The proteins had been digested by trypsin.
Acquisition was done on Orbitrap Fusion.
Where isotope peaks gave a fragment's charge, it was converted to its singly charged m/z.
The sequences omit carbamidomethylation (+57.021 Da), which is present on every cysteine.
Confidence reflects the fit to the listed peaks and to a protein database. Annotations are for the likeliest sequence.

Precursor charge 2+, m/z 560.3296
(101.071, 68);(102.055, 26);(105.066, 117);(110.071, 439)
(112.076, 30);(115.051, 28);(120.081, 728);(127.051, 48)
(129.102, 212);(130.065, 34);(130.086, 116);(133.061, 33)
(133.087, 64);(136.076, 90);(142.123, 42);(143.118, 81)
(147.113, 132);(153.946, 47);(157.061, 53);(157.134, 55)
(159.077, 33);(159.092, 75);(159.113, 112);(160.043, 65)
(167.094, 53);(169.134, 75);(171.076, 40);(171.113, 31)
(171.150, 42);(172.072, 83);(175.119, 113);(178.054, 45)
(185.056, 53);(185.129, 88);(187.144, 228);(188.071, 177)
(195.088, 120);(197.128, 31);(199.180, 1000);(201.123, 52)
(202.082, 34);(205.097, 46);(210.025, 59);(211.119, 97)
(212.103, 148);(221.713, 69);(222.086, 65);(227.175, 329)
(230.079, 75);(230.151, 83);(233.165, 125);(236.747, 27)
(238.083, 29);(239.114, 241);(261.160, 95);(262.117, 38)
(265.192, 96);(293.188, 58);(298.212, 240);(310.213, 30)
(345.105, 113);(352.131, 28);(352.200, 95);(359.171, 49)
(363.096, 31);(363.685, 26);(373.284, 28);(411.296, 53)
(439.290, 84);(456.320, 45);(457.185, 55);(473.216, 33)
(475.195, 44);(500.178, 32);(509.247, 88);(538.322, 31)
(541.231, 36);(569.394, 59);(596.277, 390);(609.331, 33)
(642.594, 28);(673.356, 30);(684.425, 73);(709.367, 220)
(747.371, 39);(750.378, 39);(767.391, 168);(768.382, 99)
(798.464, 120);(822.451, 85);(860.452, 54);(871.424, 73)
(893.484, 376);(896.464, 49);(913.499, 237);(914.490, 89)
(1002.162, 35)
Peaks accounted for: y1 = 175.119, y5 = 509.247, y6 = 596.277, y7 = 709.367, y8 = 822.451, y9 = 893.484, b2 = 227.175, b3 = 298.212, b4 = 411.296, a2 = 199.180, Imm-Y = 136.076
Top candidate: LIALISGYGGR
Conf.: 99%
Modified residues: none; Elemental formula: C51H86N14O14; Calculated mass: 1118.6448 Da; Precursor mass error: -0.1 ppm; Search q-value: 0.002